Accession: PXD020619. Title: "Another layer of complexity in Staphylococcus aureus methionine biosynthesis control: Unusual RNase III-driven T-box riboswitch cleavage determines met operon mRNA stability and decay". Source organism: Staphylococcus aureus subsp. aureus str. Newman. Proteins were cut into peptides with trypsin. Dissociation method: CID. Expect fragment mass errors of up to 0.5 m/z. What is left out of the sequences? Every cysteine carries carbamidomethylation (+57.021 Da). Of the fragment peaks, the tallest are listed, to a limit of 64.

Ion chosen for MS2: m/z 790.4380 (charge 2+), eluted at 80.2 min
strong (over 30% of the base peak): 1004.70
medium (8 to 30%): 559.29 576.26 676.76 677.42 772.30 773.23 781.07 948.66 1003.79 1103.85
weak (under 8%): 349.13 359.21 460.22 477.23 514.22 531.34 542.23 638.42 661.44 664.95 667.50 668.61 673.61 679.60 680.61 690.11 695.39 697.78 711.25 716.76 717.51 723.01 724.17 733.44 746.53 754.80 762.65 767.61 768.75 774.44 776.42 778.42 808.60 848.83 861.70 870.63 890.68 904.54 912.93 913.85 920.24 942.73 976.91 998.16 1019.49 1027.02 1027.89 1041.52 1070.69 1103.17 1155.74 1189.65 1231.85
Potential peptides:
#1 NAYQVPVGINVGVNK(+8), probability 0.99
PTMs: a heavy SILAC label on K15; Chemical formula: C64[13C]6H114N18[15N]2O21; Mass error: +0.3 ppm; Explained intensity: 45%; Source protein: Dihydroorotate dehydrogenase (quinone) (pyrD, A0A0H3KAP8); Observed mass: 1578.861 Da; Order not fixed by the main ion series: N1-Y3, P6-V7, G8-I9, N10-V11, G12-K15
Peaks accounted for: y6 638.42; y8 808.60; y10 1004.70; y11 1103.85; y12 1231.85; b3 349.13; b4 477.23; b5 576.26; b7 772.30; b9 942.73; b11 1155.74; y9-NH3 890.68; b4-NH3 460.22; b5-NH3 559.29; b7 13C 773.23